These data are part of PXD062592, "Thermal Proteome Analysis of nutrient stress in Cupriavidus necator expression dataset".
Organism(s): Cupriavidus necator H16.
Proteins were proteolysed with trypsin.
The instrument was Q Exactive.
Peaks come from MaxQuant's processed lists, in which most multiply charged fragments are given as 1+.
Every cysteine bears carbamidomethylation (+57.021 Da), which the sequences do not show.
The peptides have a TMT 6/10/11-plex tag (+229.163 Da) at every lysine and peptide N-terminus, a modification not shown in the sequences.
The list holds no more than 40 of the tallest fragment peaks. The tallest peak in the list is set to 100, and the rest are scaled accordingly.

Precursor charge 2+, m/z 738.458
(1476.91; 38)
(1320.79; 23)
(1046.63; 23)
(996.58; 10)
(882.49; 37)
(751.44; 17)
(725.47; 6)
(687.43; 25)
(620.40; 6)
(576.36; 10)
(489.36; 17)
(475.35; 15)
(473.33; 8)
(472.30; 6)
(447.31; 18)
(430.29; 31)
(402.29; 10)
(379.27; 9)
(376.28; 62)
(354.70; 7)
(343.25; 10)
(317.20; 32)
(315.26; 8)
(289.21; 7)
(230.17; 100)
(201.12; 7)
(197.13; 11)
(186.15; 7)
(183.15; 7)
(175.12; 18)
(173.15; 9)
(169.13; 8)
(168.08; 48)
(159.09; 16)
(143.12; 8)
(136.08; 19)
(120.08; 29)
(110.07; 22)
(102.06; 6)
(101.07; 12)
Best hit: SLPVVMMIK
ID confidence: 99%
Lower-ranked matches: none found
Modified residues: only the fixed ones | Intensity explained: 41% | Backbone bonds with an ion: 6 of 8 | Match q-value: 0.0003 | Measured neutral mass: 1474.901 Da | Cleavage: one end was not made by the enzyme
Assigned peaks:
(1476.91; 38) unknown
(1320.79; 23) unknown
(1046.63; 23) y7+
(996.58; 10) unknown
(882.49; 37) unknown
(751.44; 17) y4+
(725.47; 6) b5+
(687.43; 25) unknown
(620.40; 6) y3+
(576.36; 10) unknown
(489.36; 17) y2+
(475.35; 15) unknown
(473.33; 8) unknown
(472.30; 6) unknown
(447.31; 18) unknown
(430.29; 31) b2+
(402.29; 10) a2+
(379.27; 9) unknown
(376.28; 62) y1+
(354.70; 7) unknown
(343.25; 10) unknown
(317.20; 32) b1+
(315.26; 8) unknown
(289.21; 7) a1+
(230.17; 100) intact tag
(201.12; 7) unknown
(197.13; 11) unknown
(186.15; 7) unknown
(183.15; 7) unknown
(175.12; 18) unknown
(173.15; 9) unknown
(169.13; 8) unknown
(168.08; 48) unknown
(159.09; 16) unknown
(143.12; 8) unknown
(136.08; 19) unknown
(120.08; 29) unknown
(110.07; 22) unknown
(102.06; 6) unknown
(101.07; 12) unknown